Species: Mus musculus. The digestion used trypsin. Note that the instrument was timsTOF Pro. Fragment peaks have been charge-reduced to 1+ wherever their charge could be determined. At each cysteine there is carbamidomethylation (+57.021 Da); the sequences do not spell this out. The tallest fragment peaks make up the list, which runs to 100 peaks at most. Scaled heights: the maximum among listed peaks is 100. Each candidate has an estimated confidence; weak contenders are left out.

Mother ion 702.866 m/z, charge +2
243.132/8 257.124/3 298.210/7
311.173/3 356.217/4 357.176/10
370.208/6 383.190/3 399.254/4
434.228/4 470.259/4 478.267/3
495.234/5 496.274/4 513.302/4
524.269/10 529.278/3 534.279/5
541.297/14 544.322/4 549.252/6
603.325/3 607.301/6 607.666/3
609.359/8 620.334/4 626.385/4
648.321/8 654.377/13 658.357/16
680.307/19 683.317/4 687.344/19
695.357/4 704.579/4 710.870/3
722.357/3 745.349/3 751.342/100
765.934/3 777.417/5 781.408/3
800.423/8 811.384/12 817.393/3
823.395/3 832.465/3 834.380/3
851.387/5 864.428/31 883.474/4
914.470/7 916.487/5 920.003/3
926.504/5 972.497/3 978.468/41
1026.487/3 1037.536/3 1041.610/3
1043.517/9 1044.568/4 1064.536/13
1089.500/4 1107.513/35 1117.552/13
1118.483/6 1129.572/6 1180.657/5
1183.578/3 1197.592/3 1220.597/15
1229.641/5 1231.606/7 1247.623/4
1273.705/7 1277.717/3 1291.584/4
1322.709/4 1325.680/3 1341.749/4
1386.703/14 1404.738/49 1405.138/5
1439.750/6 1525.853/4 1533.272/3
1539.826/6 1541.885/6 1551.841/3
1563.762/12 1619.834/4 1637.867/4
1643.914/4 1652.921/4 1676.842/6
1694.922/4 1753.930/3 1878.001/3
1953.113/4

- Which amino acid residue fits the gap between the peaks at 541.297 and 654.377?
  Subtraction gives 113.080, which matches the residue mass of leucine or isoleucine (L/I) (113.084).

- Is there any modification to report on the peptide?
  Yes, as follows: oxidation on M8.

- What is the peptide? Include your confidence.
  {"ALLENIAM(ox)YLTH": "very high"}

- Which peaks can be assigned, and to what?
  y(2) 257.124
y(3) 370.208
y(5) 680.307
y(6) 751.342
y(7) 864.428
y(8) 978.468
y(9) 1107.513
y(10) 1220.597
b(3) 298.210
b(5) 541.297
b(6) 654.377
y(6)-CH4SO 687.344
y(8)-CH4SO 914.470
y(9)-CH4SO 1043.517
y(9)-H2O 1089.500
b(5)-NH3 524.269
a(5) 513.302
a(6) 626.385
int LLE 356.217
int LEN 357.176
int LLEN 470.259